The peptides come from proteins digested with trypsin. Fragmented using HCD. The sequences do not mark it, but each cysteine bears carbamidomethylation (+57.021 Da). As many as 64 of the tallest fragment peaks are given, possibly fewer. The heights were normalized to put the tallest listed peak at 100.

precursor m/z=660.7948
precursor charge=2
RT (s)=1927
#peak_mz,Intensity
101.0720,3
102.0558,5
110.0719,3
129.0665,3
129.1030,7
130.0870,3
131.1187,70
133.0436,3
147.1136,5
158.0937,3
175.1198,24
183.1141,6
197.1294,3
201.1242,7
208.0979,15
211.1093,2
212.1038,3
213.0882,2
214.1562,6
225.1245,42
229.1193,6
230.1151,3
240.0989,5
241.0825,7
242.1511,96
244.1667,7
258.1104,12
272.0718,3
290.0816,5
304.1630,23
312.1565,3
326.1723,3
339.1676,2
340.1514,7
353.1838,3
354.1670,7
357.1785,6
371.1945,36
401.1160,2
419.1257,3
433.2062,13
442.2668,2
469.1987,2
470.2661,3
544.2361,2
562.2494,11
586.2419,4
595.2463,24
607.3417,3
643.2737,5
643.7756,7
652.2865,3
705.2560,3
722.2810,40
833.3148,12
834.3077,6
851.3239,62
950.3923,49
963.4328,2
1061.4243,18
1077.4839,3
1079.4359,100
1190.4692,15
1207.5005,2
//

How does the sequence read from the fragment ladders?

With m/z 660.7948 and charge 2+, the precursor has a neutral mass of 1319.575 Da.

Series: y; read from: C-terminus; start: water plus a proton (19.018):
y1 175.1198: +156.1020 = R
y2 304.1630: +129.0432 = a gap consistent with E
y3 433.2062: +129.0432 = E
y4 562.2494: +129.0432 = E
y5 722.2810: +160.0316 = C(+57.02)
y6 851.3239: +129.0429 = E
y7 950.3923: +99.0684 = V
y8 1079.4359: +129.0436 = E
y9 1207.5005: +128.0646 = Q
From the final y ion to the full peptide (MH+): 113.08 = L/I

b ions, from the N-terminus, starting at a proton (1.007):
b2 242.1511: +241.1438 = a gap, perhaps L/I + Q
b3 371.1945: +129.0434 = E
b4 470.2661: +99.0716 = V

These steps get as far as LQEVECEE[gap 129.0432]R, leaving the gaps open. Mass does not tell L from I, so L stands for either.

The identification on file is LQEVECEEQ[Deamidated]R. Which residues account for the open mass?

The gap of 129.0432 is Q[Deamidated], calculated 129.043.
Whole peptide: calculated 1319.566 Da, measured 1319.575.

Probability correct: 0.99
Annotated peaks: y8 at 1079.4359 | b2 at 242.1511 | y6 at 851.3239 | y7 at 950.3923 | b2-NH3 at 225.1245 | y5 at 722.2810 | b3 at 371.1945 | y9-H2O 2+ at 595.2463 | y1 at 175.1198 | y2 at 304.1630 | y8-H2O at 1061.4243 | y9-NH3 at 1190.4692 | y3 at 433.2062 | QE internal at 258.1104 | y6-H2O at 833.3148 | y4 at 562.2494 | EV-CO internal at 201.1242 | b3-NH3 at 354.1670 | EV internal at 229.1193 | QEV internal at 357.1785 | a2 at 214.1562 | QE-H2O internal at 240.0989 | EC internal at 290.0816 | immonium E at 102.0558 | immonium Q at 101.0720 | immonium C(cam) at 133.0436 | EC-H2O internal at 272.0718 | precursor-NH3 2+ at 652.2865 | QE-CO internal at 230.1151 | y1-NH3 at 158.0937 | y5-NH3 at 705.2560 | b4 at 470.2661 | ECE internal at 419.1257 | b3-H2O at 353.1838 | a4 at 442.2668 | y4-H2O at 544.2361 | y9 at 1207.5005 | EV-H2O internal at 211.1093 | ECE-H2O internal at 401.1160 | QEV-H2O internal at 339.1676